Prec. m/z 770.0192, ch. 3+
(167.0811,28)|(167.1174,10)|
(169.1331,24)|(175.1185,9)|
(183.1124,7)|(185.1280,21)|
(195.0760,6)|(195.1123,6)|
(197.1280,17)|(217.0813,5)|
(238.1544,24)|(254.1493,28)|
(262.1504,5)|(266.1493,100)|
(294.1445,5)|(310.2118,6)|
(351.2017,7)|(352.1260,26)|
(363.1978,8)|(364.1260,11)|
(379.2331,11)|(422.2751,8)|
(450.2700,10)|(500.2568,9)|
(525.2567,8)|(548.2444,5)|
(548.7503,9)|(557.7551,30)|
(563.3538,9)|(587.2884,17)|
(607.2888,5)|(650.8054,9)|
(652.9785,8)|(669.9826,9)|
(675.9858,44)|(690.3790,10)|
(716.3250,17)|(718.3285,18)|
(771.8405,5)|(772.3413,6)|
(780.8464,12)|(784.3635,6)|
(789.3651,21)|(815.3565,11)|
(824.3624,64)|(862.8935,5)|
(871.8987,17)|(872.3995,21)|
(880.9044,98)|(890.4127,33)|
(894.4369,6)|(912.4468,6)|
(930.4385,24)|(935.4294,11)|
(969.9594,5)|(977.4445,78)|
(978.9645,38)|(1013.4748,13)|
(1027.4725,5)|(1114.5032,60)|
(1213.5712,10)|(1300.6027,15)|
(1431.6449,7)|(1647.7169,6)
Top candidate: ALS(ph)PVLSEMSVHSTAMSHTSR (confidence 0.99)
Modifications: phosphorylation on S3
Chemical formula: C92H155N28O35PS2
Calculated mass: 2307.0389 Da
Precursor error: -1.3 ppm
Explained intensity: 74%
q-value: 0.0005
Protein: Neurofilament protein (NF220, Q25388)
Residues: 758-778
Precursor neutral mass: 2307.036 Da
Residues the ladder does not order: A1-L2
What each peak is: 880.9044: y_16(2+), 977.4445: y_9, 824.3624: y_15(2+), 1114.5032: y_10, 978.9645: y_18(2+), 890.4127: y_8, 557.7551: y_10(2+), 254.1493: b_3-98, 352.1260: b_3, 169.1331: PV-28 internal, 930.4385: y_17(2+), 789.3651: y_7, 872.3995: y_8-18, 185.1280: b_2, 718.3285: y_6, 716.3250: y_13(2+), 197.1280: PV internal, 587.2884: y_5, 871.8987: y_16-18(2+), 1300.6027: y_12, 1013.4748: y_19-98(2+), 780.8464: y_14(2+), 815.3565: y_15-18(2+), 364.1260: S(ph)PV internal, 450.2700: b_5-98, 167.1174: b_2-18, 1213.5712: y_11, 548.7503: y_10-18(2+), 500.2568: y_4, 175.1185: y_1, 650.8054: y_12(2+), 563.3538: b_6-98, 652.9785: y_18(3+), 363.1978: y_3, 1431.6449: y_13, 351.2017: b_4-98, 1647.7169: y_15, 772.3413: y_7-17, 310.2118: PVL internal, 969.9594: y_18-18(2+), 294.1445: y_5(2+), 217.0813: SE internal, 548.2444: b_5, 262.1504: y_2, 771.8405: y_14-18(2+), 607.2888: y_11(2+)

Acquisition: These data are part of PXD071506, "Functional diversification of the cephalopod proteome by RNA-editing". Species in the dataset: Homo sapiens and Doryteuthis pealeii. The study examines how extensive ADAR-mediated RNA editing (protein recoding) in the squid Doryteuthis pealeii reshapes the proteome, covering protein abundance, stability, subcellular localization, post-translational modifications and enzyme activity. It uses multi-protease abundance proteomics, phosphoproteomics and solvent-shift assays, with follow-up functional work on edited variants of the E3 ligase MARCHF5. Digestion was done with trypsin. Data were collected with HCD fragmentation on Orbitrap Exploris 480.